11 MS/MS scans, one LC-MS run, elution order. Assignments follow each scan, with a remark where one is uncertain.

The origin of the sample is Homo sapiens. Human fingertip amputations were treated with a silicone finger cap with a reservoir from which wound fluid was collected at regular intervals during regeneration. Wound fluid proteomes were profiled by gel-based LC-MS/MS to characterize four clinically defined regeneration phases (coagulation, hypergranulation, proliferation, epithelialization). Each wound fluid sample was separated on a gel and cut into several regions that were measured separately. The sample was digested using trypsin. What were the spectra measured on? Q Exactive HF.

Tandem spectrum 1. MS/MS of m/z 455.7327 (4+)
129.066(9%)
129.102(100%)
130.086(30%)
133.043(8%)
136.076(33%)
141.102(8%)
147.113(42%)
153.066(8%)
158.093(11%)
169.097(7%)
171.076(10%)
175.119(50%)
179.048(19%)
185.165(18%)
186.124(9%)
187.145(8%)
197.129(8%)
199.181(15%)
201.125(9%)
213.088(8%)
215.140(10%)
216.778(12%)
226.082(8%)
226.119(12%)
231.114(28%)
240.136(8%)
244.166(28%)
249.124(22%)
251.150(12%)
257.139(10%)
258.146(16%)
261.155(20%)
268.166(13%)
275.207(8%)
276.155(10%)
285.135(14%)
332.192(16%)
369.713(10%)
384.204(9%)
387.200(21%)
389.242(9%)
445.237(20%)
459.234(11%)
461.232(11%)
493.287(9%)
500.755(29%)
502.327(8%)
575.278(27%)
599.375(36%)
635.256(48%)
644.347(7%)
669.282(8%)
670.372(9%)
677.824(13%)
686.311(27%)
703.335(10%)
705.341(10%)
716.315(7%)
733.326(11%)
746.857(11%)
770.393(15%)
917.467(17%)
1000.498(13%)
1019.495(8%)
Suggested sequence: (+57.02)-VKAHYGGFTVQNEANK [0.35]; VK(+57.02)AHYGGFTVQNEANK [0.20]; VKAH(+57.02)YGGFTVQNEANK [0.15]
Observed mass: 1818.902 Da
Ions assigned for the leading candidate:
129.066(9%) [?]
129.102(100%) [a(1)]
130.086(30%) [y(1)-NH3]
133.043(8%) [?]
136.076(33%) [imm. Y]
141.102(8%) [?]
147.113(42%) [y(1)]
153.066(8%) [?]
158.093(11%) [?]
169.097(7%) [?]
171.076(10%) [?]
175.119(50%) [?]
179.048(19%) [?]
185.165(18%) [?]
186.124(9%) [?]
187.145(8%) [?]
197.129(8%) [?]
199.181(15%) [?]
201.125(9%) [?]
213.088(8%) [?]
215.140(10%) [?]
216.778(12%) [?]
226.082(8%) [?]
226.119(12%) [?]
231.114(28%) [?]
240.136(8%) [?]
244.166(28%) [?]
249.124(22%) [?]
251.150(12%) [?]
257.139(10%) [?]
258.146(16%) [?]
261.155(20%) [y(2)]
268.166(13%) [b(2)-NH3]
275.207(8%) [?]
276.155(10%) [?]
285.135(14%) [?]
332.192(16%) [y(3)]
369.713(10%) [?]
384.204(9%) [?]
387.200(21%) [?]
389.242(9%) [?]
445.237(20%) [?]
459.234(11%) [b(8)++]
461.232(11%) [y(4)]
493.287(9%) [b(4)]
500.755(29%) [b(9)-H2O++]
502.327(8%) [?]
575.278(27%) [y(5)]
599.375(36%) [?]
635.256(48%) [?]
644.347(7%) [?]
669.282(8%) [?]
670.372(9%) [?]
677.824(13%) [?]
686.311(27%) [y(6)-NH3]
703.335(10%) [y(6)]
705.341(10%) [?]
716.315(7%) [?]
733.326(11%) [?]
746.857(11%) [?]
770.393(15%) [b(7)]
917.467(17%) [b(8)]
1000.498(13%) [b(9)-H2O]
1019.495(8%) [?]

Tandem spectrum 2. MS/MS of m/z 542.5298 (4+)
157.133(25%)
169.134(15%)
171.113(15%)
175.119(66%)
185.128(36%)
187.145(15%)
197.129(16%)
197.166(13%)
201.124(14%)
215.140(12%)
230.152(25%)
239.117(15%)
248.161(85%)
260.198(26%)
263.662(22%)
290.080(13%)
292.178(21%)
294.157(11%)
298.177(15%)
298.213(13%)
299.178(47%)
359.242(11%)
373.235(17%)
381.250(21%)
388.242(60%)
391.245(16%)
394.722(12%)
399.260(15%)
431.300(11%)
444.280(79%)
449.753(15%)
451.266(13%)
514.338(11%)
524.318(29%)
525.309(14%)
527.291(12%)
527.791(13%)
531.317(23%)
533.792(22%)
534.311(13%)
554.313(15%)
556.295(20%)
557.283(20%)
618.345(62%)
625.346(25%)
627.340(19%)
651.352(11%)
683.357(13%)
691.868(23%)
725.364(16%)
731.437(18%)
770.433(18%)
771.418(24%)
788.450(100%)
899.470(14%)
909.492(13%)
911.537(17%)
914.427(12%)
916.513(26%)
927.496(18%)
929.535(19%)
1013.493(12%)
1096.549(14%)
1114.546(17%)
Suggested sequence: (+26.02)-HKVYAC(+57.02)EVTHQGLSSPVTK [0.70]
Observed mass: 2166.090 Da
Ions assigned:
157.133(25%) [?]
169.134(15%) [internal-PV-CO]
171.113(15%) [internal-GL]
175.119(66%) [?]
185.128(36%) [?]
187.145(15%) [?]
197.129(16%) [internal-PV]
197.166(13%) [?]
201.124(14%) [internal-VT]
215.140(12%) [?]
230.152(25%) [y(2)-H2O]
239.117(15%) [internal-TH]
248.161(85%) [y(2)]
260.198(26%) [?]
263.662(22%) [?]
290.080(13%) [internal-C(+57.02)E]
292.178(21%) [b(2)]
294.157(11%) [?]
298.177(15%) [internal-PVT]
298.213(13%) [?]
299.178(47%) [?]
359.242(11%) [?]
373.235(17%) [b(3)-H2O]
381.250(21%) [?]
388.242(60%) [?]
391.245(16%) [b(3)]
394.722(12%) [y(8)++]
399.260(15%) [?]
431.300(11%) [?]
444.280(79%) [y(4)]
449.753(15%) [y(9)-H2O++]
451.266(13%) [?]
514.338(11%) [?]
524.318(29%) [?]
525.309(14%) [?]
527.291(12%) [y(10)++]
527.791(13%) [y(10)++ M+1]
531.317(23%) [y(5)]
533.792(22%) [?]
534.311(13%) [?]
554.313(15%) [b(4)]
556.295(20%) [?]
557.283(20%) [?]
618.345(62%) [y(6)]
625.346(25%) [b(5)]
627.340(19%) [y(12)++]
651.352(11%) [?]
683.357(13%) [y(13)-NH3++]
691.868(23%) [y(13)++]
725.364(16%) [?]
731.437(18%) [y(7)]
770.433(18%) [y(8)-H2O]
771.418(24%) [y(8)-NH3]
788.450(100%) [y(8)]
899.470(14%) [y(9)-NH3]
909.492(13%) [?]
911.537(17%) [?]
914.427(12%) [b(7)]
916.513(26%) [y(9)]
927.496(18%) [?]
929.535(19%) [?]
1013.493(12%) [b(8)]
1096.549(14%) [?]
1114.546(17%) [b(9)]

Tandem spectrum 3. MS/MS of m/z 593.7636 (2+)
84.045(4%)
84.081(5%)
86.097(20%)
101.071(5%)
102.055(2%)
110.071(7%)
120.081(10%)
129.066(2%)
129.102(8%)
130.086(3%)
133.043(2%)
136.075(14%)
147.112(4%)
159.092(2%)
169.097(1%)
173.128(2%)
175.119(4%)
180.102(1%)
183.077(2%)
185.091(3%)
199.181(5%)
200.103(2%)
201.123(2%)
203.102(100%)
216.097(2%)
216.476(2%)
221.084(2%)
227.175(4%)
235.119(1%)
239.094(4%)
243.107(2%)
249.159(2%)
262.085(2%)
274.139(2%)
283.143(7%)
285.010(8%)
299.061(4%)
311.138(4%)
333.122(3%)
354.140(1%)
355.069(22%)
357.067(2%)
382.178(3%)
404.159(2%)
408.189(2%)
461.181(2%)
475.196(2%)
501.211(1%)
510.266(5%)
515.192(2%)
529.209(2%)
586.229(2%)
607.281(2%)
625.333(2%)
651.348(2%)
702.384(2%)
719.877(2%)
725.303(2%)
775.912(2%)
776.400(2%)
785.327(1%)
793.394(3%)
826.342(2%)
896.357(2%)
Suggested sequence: FYAAAM(+15.99)NAGAPS [0.60]
Observed mass: 1185.513 Da
Ions assigned:
84.045(4%) [?]
84.081(5%) [?]
86.097(20%) [?]
101.071(5%) [internal-AG-CO]
102.055(2%) [?]
110.071(7%) [?]
120.081(10%) [imm. F]
129.066(2%) [internal-AG]
129.102(8%) [?]
130.086(3%) [?]
133.043(2%) [?]
136.075(14%) [imm. Y]
147.112(4%) [?]
159.092(2%) [?]
169.097(1%) [internal-AP]
173.128(2%) [?]
175.119(4%) [?]
180.102(1%) [?]
183.077(2%) [?]
185.091(3%) [y(2)-H2O]
199.181(5%) [?]
200.103(2%) [internal-AGA]
201.123(2%) [?]
203.102(100%) [y(2)]
216.097(2%) [?]
216.476(2%) [?]
221.084(2%) [?]
227.175(4%) [?]
235.119(1%) [?]
239.094(4%) [?]
243.107(2%) [internal-NAG]
249.159(2%) [?]
262.085(2%) [internal-M(+15.99)N]
274.139(2%) [y(3)]
283.143(7%) [a(2)]
285.010(8%) [?]
299.061(4%) [?]
311.138(4%) [b(2)]
333.122(3%) [internal-AM(+15.99)N]
354.140(1%) [?]
355.069(22%) [?]
357.067(2%) [?]
382.178(3%) [b(3)]
404.159(2%) [internal-AAM(+15.99)N]
408.189(2%) [?]
461.181(2%) [?]
475.196(2%) [?]
501.211(1%) [?]
510.266(5%) [?]
515.192(2%) [?]
529.209(2%) [?]
586.229(2%) [?]
607.281(2%) [?]
625.333(2%) [?]
651.348(2%) [?]
702.384(2%) [?]
719.877(2%) [?]
725.303(2%) [?]
775.912(2%) [?]
776.400(2%) [?]
785.327(1%) [b(7)]
793.394(3%) [?]
826.342(2%) [?]
896.357(2%) [b(9)-NH3]

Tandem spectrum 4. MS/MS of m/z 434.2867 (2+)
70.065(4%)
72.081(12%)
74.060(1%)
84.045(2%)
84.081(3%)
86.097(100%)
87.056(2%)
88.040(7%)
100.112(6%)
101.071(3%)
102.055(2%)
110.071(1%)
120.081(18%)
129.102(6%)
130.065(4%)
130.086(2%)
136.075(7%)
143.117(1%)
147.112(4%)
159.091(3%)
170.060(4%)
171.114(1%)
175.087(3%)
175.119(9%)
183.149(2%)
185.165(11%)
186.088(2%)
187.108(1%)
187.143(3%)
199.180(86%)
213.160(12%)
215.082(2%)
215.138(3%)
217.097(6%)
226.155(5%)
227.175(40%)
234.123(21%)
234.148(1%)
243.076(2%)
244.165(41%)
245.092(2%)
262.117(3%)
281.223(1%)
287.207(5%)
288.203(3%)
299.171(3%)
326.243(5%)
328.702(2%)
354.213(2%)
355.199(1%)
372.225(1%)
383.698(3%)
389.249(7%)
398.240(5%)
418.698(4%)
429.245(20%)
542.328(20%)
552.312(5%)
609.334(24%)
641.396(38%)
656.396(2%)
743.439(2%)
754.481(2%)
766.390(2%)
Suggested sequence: LVLLGKD(-18.01)K [0.70]
Observed mass: 866.559 Da
Ions assigned:
70.065(4%) [?]
72.081(12%) [imm. V]
74.060(1%) [?]
84.045(2%) [?]
84.081(3%) [imm. K-NH3]
86.097(100%) [imm. L/I]
87.056(2%) [?]
88.040(7%) [?]
100.112(6%) [?]
101.071(3%) [?]
102.055(2%) [?]
110.071(1%) [?]
120.081(18%) [?]
129.102(6%) [y(1)-H2O]
130.065(4%) [?]
130.086(2%) [y(1)-NH3]
136.075(7%) [?]
143.117(1%) [?]
147.112(4%) [y(1)]
159.091(3%) [?]
170.060(4%) [?]
171.114(1%) [?]
175.087(3%) [?]
175.119(9%) [?]
183.149(2%) [?]
185.165(11%) [a(2)]
186.088(2%) [?]
187.108(1%) [?]
187.143(3%) [?]
199.180(86%) [?]
213.160(12%) [b(2)]
215.082(2%) [?]
215.138(3%) [?]
217.097(6%) [?]
226.155(5%) [?]
227.175(40%) [?]
234.123(21%) [?]
234.148(1%) [?]
243.076(2%) [?]
244.165(41%) [?]
245.092(2%) [?]
262.117(3%) [?]
281.223(1%) [?]
287.207(5%) [?]
288.203(3%) [?]
299.171(3%) [?]
326.243(5%) [b(3)]
328.702(2%) [?]
354.213(2%) [y(3)-H2O]
355.199(1%) [y(3)-NH3]
372.225(1%) [y(3)]
383.698(3%) [?]
389.249(7%) [?]
398.240(5%) [?]
418.698(4%) [?]
429.245(20%) [y(4)]
542.328(20%) [y(5)]
552.312(5%) [?]
609.334(24%) [?]
641.396(38%) [?]
656.396(2%) [?]
743.439(2%) [?]
754.481(2%) [y(7)]
766.390(2%) [?]

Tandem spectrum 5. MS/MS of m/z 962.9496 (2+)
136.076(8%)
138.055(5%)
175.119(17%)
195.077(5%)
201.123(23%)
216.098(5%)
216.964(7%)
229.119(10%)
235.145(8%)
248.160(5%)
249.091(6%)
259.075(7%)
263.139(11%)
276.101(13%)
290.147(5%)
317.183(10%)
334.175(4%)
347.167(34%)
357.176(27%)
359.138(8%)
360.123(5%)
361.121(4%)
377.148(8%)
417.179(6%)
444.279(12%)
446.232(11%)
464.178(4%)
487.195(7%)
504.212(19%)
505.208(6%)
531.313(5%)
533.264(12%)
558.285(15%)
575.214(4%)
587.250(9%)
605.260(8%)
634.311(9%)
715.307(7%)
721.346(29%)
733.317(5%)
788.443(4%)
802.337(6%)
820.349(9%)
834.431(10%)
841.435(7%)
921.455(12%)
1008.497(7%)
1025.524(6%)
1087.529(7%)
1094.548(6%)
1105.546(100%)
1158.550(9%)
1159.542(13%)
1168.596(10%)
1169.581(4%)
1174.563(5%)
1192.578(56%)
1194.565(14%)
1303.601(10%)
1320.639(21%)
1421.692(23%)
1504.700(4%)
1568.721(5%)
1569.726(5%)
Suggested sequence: unidentified
Observed mass: 1923.885 Da

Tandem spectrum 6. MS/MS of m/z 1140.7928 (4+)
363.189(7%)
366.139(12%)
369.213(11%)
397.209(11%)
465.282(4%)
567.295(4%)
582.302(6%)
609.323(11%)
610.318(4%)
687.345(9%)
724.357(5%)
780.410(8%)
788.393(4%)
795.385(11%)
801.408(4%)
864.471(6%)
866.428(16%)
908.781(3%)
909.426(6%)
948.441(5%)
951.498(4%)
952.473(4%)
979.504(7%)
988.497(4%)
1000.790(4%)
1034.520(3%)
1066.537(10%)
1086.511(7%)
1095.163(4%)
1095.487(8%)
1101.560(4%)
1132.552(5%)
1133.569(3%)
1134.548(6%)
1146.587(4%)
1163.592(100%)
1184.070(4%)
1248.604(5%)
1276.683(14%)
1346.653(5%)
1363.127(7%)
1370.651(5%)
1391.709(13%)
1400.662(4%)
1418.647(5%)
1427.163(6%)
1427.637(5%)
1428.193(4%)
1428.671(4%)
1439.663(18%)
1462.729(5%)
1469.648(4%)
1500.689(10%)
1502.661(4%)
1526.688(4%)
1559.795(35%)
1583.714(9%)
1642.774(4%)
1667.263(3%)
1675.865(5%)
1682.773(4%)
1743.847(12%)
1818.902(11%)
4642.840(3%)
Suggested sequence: LKEC(+57.02)C(+57.02)EKPLLEK(+42.01)SHC(+57.02)IAEVENDEM(+15.99)PADLPSLAADFVESK [0.55]; (+42.01)-LKEC(+57.02)C(+57.02)EKPLLEKSHC(+57.02)IAEVENDEM(+15.99)PADLPSLAADFVESK [0.10]; LK(+42.01)EC(+57.02)C(+57.02)EKPLLEKSHC(+57.02)IAEVENDEM(+15.99)PADLPSLAADFVESK [0.10]
Observed mass: 4559.142 Da
Ions assigned for the leading candidate:
363.189(7%) [y(3)]
366.139(12%) [?]
369.213(11%) [internal-PSLA]
397.209(11%) [internal-PADL]
465.282(4%) [?]
567.295(4%) [?]
582.302(6%) [y(11)++]
609.323(11%) [y(5)]
610.318(4%) [?]
687.345(9%) [y(13)-H2O++]
724.357(5%) [y(6)]
780.410(8%) [y(15)++]
788.393(4%) [?]
795.385(11%) [y(7)]
801.408(4%) [?]
864.471(6%) [?]
866.428(16%) [y(8)]
908.781(3%) [?]
909.426(6%) [y(17)-H2O++]
948.441(5%) [b(7)]
951.498(4%) [?]
952.473(4%) [?]
979.504(7%) [y(9)]
988.497(4%) [?]
1000.790(4%) [?]
1034.520(3%) [b(16)++]
1066.537(10%) [y(10)]
1086.511(7%) [?]
1095.163(4%) [?]
1095.487(8%) [b(27)+++]
1101.560(4%) [?]
1132.552(5%) [?]
1133.569(3%) [?]
1134.548(6%) [b(18)++]
1146.587(4%) [y(11)-NH3]
1163.592(100%) [y(11)]
1184.070(4%) [b(19)++]
1248.604(5%) [b(20)++]
1276.683(14%) [y(12)]
1346.653(5%) [?]
1363.127(7%) [b(22)++]
1370.651(5%) [?]
1391.709(13%) [y(13)]
1400.662(4%) [?]
1418.647(5%) [b(23)-H2O++]
1427.163(6%) [?]
1427.637(5%) [b(23)++]
1428.193(4%) [?]
1428.671(4%) [?]
1439.663(18%) [?]
1462.729(5%) [y(14)]
1469.648(4%) [?]
1500.689(10%) [?]
1502.661(4%) [?]
1526.688(4%) [?]
1559.795(35%) [y(15)]
1583.714(9%) [?]
1642.774(4%) [?]
1667.263(3%) [?]
1675.865(5%) [?]
1682.773(4%) [?]
1743.847(12%) [?]
1818.902(11%) [?]
4642.840(3%) [?]

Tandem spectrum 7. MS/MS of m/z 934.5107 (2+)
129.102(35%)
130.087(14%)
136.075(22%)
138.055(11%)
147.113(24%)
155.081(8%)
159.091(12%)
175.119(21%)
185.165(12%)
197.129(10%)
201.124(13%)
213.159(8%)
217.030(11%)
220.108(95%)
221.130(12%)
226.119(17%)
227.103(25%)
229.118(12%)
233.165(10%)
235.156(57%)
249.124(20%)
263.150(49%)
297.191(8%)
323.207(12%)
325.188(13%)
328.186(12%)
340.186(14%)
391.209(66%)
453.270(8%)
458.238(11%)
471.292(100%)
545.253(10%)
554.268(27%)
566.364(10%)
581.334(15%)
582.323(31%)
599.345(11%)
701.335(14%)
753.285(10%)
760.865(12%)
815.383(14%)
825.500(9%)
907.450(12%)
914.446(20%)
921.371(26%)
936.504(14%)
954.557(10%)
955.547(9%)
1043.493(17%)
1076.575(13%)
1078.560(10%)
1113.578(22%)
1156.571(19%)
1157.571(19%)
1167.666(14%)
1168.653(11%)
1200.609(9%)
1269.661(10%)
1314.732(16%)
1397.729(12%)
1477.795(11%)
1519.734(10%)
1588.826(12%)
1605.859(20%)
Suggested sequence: (+26.02)-VHQYFNVELIQPGAVK [0.75]
Observed mass: 1867.007 Da
Ions assigned:
129.102(35%) [y(1)-H2O]
130.087(14%) [y(1)-NH3]
136.075(22%) [imm. Y]
138.055(11%) [?]
147.113(24%) [y(1)]
155.081(8%) [internal-PG]
159.091(12%) [?]
175.119(21%) [?]
185.165(12%) [?]
197.129(10%) [?]
201.124(13%) [internal-VE-CO]
213.159(8%) [?]
217.030(11%) [?]
220.108(95%) [?]
221.130(12%) [?]
226.119(17%) [internal-QP]
227.103(25%) [?]
229.118(12%) [internal-VE]
233.165(10%) [?]
235.156(57%) [a(2)]
249.124(20%) [?]
263.150(49%) [b(2)]
297.191(8%) [?]
323.207(12%) [?]
325.188(13%) [internal-PGAV]
328.186(12%) [?]
340.186(14%) [?]
391.209(66%) [b(3)]
453.270(8%) [?]
458.238(11%) [?]
471.292(100%) [y(5)]
545.253(10%) [?]
554.268(27%) [b(4)]
566.364(10%) [?]
581.334(15%) [?]
582.323(31%) [y(6)-NH3]
599.345(11%) [y(6)]
701.335(14%) [b(5)]
753.285(10%) [?]
760.865(12%) [?]
815.383(14%) [b(6)]
825.500(9%) [?]
907.450(12%) [?]
914.446(20%) [b(7)]
921.371(26%) [?]
936.504(14%) [?]
954.557(10%) [y(9)]
955.547(9%) [?]
1043.493(17%) [b(8)]
1076.575(13%) [?]
1078.560(10%) [?]
1113.578(22%) [?]
1156.571(19%) [b(9)]
1157.571(19%) [b(9) M+1]
1167.666(14%) [y(11)]
1168.653(11%) [?]
1200.609(9%) [?]
1269.661(10%) [b(10)]
1314.732(16%) [y(12)]
1397.729(12%) [b(11)]
1477.795(11%) [y(13)]
1519.734(10%) [?]
1588.826(12%) [y(14)-NH3]
1605.859(20%) [y(14)]

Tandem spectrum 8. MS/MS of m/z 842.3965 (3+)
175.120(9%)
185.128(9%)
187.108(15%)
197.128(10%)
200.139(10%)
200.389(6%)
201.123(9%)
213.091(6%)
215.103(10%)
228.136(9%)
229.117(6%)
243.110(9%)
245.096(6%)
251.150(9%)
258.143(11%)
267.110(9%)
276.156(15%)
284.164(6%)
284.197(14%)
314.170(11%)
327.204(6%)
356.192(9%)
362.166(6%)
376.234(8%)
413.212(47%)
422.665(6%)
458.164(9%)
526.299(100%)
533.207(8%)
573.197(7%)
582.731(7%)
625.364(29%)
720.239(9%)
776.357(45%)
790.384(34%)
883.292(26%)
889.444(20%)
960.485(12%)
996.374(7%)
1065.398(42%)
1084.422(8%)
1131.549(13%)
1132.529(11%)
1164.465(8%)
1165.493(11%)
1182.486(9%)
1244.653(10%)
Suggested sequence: M(+15.99)PC(+57.02)AEDYLSVVLNQLC(+47.98)VLHEK [0.85]
Error: +1.1 ppm
Species: Homo sapiens
Observed mass: 2524.168 Da
Ions assigned:
175.120(9%) [?]
185.128(9%) [?]
187.108(15%) [internal-SV]
197.128(10%) [?]
200.139(10%) [internal-LN-CO]
200.389(6%) [?]
201.123(9%) [internal-LS]
213.091(6%) [?]
215.103(10%) [?]
228.136(9%) [internal-LN]
229.117(6%) [?]
243.110(9%) [internal-NQ]
245.096(6%) [b(2)]
251.150(9%) [internal-LH]
258.143(11%) [y(2)-H2O]
267.110(9%) [internal-HE]
276.156(15%) [y(2)]
284.164(6%) [?]
284.197(14%) [?]
314.170(11%) [?]
327.204(6%) [internal-VLN]
356.192(9%) [internal-LNQ]
362.166(6%) [?]
376.234(8%) [?]
413.212(47%) [y(3)]
422.665(6%) [?]
458.164(9%) [?]
526.299(100%) [y(4)]
533.207(8%) [?]
573.197(7%) [internal-PC(+57.02)AED]
582.731(7%) [?]
625.364(29%) [y(5)]
720.239(9%) [b(6)]
776.357(45%) [y(6)]
790.384(34%) [?]
883.292(26%) [b(7)]
889.444(20%) [y(7)]
960.485(12%) [?]
996.374(7%) [b(8)]
1065.398(42%) [b(9)-H2O]
1084.422(8%) [?]
1131.549(13%) [y(9)]
1132.529(11%) [y(19)-NH3++]
1164.465(8%) [b(10)-H2O]
1165.493(11%) [?]
1182.486(9%) [b(10)]
1244.653(10%) [y(10)]

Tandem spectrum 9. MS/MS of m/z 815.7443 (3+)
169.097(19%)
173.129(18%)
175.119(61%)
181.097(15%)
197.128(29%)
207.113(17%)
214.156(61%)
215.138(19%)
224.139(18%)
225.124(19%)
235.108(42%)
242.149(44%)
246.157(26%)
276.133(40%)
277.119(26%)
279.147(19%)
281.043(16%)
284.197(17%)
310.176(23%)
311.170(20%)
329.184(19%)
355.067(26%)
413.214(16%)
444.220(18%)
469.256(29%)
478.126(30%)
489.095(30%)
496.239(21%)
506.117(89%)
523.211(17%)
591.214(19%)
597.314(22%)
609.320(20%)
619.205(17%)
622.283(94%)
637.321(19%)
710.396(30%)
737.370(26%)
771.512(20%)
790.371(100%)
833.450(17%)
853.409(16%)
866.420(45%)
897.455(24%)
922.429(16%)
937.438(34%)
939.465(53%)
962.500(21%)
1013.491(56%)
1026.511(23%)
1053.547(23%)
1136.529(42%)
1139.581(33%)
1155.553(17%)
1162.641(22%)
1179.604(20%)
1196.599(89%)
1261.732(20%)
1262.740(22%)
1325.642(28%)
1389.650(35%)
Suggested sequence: (+42.01)-HVEDVPAFQALGSLNDLQFFR [0.75]
Observed mass: 2444.211 Da
Ions assigned:
169.097(19%) [?]
173.129(18%) [?]
175.119(61%) [y(1)]
181.097(15%) [?]
197.128(29%) [?]
207.113(17%) [?]
214.156(61%) [?]
215.138(19%) [?]
224.139(18%) [?]
225.124(19%) [?]
235.108(42%) [?]
242.149(44%) [internal-ALG]
246.157(26%) [?]
276.133(40%) [?]
277.119(26%) [?]
279.147(19%) [b(2)]
281.043(16%) [?]
284.197(17%) [?]
310.176(23%) [?]
311.170(20%) [?]
329.184(19%) [internal-ALGS]
355.067(26%) [?]
413.214(16%) [y(6)++]
444.220(18%) [internal-PAFQ]
469.256(29%) [y(3)]
478.126(30%) [?]
489.095(30%) [?]
496.239(21%) [?]
506.117(89%) [?]
523.211(17%) [b(4)]
591.214(19%) [?]
597.314(22%) [y(4)]
609.320(20%) [?]
619.205(17%) [?]
622.283(94%) [b(5)]
637.321(19%) [?]
710.396(30%) [y(5)]
737.370(26%) [?]
771.512(20%) [?]
790.371(100%) [b(7)]
833.450(17%) [?]
853.409(16%) [?]
866.420(45%) [?]
897.455(24%) [?]
922.429(16%) [y(7)-NH3]
937.438(34%) [b(8)]
939.465(53%) [y(7)]
962.500(21%) [?]
1013.491(56%) [?]
1026.511(23%) [?]
1053.547(23%) [?]
1136.529(42%) [b(10)]
1139.581(33%) [y(9)]
1155.553(17%) [?]
1162.641(22%) [?]
1179.604(20%) [?]
1196.599(89%) [y(10)]
1261.732(20%) [?]
1262.740(22%) [?]
1325.642(28%) [?]
1389.650(35%) [?]

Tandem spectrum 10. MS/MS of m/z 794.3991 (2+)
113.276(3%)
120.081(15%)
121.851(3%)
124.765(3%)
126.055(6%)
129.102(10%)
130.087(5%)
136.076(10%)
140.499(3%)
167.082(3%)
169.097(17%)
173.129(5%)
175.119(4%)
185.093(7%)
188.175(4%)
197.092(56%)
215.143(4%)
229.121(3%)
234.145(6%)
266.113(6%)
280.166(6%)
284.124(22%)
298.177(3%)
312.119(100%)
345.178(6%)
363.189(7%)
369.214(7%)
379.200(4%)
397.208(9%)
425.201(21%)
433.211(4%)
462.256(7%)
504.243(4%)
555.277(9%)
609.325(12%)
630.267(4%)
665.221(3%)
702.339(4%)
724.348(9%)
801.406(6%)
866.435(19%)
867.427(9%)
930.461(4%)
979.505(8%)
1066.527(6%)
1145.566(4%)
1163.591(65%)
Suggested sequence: unassigned
Observed mass: 1586.784 Da

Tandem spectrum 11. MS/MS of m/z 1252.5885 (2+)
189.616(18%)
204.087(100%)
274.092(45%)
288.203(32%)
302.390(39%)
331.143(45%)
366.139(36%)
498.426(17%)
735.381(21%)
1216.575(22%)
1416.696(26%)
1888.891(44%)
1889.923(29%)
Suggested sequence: GIC(+57.02)VADPFEVTVM(+31.99)QDFFIDLR [0.35]
Observed mass: 2503.162 Da
Ions assigned:
189.616(18%) [?]
204.087(100%) [?]
274.092(45%) [?]
288.203(32%) [y(2)]
302.390(39%) [?]
331.143(45%) [b(3)]
366.139(36%) [?]
498.426(17%) [?]
735.381(21%) [?]
1216.575(22%) [y(9)]
1416.696(26%) [y(11)]
1888.891(44%) [y(15)]
1889.923(29%) [?]